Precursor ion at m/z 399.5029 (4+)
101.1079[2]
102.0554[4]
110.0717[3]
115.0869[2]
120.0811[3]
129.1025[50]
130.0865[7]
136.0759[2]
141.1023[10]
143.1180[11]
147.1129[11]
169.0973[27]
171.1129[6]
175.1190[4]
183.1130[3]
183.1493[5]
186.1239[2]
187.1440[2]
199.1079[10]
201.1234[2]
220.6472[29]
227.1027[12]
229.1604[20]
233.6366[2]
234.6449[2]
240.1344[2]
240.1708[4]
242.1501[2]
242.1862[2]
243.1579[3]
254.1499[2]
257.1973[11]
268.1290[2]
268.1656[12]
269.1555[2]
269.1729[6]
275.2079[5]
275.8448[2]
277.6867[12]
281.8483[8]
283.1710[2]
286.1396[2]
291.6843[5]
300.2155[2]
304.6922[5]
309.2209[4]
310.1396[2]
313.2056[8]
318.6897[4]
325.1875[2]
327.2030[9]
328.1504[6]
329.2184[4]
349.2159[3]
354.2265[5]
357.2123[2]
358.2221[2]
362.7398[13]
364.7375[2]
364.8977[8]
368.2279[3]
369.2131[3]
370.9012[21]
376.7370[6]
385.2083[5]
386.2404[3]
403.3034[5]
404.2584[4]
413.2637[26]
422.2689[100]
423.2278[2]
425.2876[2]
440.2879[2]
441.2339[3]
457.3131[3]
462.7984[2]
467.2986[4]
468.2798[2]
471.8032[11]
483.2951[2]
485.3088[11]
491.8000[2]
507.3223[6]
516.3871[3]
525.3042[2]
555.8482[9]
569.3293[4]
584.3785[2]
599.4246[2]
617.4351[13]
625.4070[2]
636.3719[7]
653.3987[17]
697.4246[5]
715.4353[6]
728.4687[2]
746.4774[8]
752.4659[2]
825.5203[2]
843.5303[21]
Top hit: KKEVPAVPETLKKK
Estimated confidence: 99%
Mods: none; Chemical formula: C73H131N19O20; Bonds covered: 12 of 13; From protein: Large ribosomal subunit protein uL30 (RPL7, P18124); Position in protein: 8-21; Species: Homo sapiens; Neutral mass: 1593.982 Da
Explained peaks: a1 101.11; E immonium 102.06; b2^2 129.10; y1-17 130.09; int PA-28 141.10; int AV-28 143.12; y1 147.11; int PA 169.10; int AV 171.11; int PE-28 199.11; int PE 227.10; b4-17^2 234.64; b2-17 240.17; int LK 242.19; b4^2 243.16; b2 257.20; int VPA 268.17; y2 275.21; y7^3 281.85; b5-17^2 283.17; b5^2 291.68; y5-18^2 300.22; y5^2 309.22; int PET-18 310.14; b6-17^2 318.69; b6^2 327.20; int PET 328.15; int KEV 357.21; y6-18^2 364.74; b3-18 368.23; b3-17 369.21; y10^3 370.90; b7^2 376.74; b3 386.24; y3 403.30; y7-18^2 413.26; y7^2 422.27; int PETL 441.23; a4 457.31; y8-18^2 462.80; b4-18 467.30; b4-17 468.28; y8^2 471.80; b4 485.31; y9^2 507.32; y4 516.39; y10^2 555.85; int PETLK 569.33; y5-18 599.42; y5 617.44; a6 625.41; b6-17 636.37; b6 653.40; int PETLKK 697.42; y6-18 728.47; y6 746.48; b7 752.47; y7-18 825.52; y7 843.53

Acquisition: organism=Homo sapiens. Conditions of this sample: strain: K562; material: cytoplasmic fraction; extract: total protein; method: nanoLC-MS/MS Q Exactive Plus, data-dependent; fraction: unfractionated. enzyme=trypsin. Fragmentation by HCD.